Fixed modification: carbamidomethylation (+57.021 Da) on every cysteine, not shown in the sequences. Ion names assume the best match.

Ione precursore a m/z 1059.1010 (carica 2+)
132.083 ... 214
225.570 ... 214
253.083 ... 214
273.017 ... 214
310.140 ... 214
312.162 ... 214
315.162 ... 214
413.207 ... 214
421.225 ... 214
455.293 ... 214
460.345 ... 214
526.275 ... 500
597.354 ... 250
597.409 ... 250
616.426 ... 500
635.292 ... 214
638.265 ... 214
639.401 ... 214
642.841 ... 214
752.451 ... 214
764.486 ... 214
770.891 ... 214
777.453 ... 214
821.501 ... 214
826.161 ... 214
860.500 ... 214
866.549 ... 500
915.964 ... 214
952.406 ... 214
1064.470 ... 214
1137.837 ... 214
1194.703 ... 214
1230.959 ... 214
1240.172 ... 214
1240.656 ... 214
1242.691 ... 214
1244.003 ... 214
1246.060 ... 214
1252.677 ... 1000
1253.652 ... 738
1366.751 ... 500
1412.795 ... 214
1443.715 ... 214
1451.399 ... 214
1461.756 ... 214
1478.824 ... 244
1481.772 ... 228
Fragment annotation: {"413.21": "b4", "752.45": "b7", "1252.68": "y11", "1478.82": "y13"}
Possible identities:
1. TPVDILLLPELALTGYNFK (prob. 60%)
Measured neutral mass: 2116.187 Da

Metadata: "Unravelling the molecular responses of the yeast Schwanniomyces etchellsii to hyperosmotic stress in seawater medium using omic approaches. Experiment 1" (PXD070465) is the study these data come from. The digestion used trypsin. Which instrument? TripleTOF 6600+.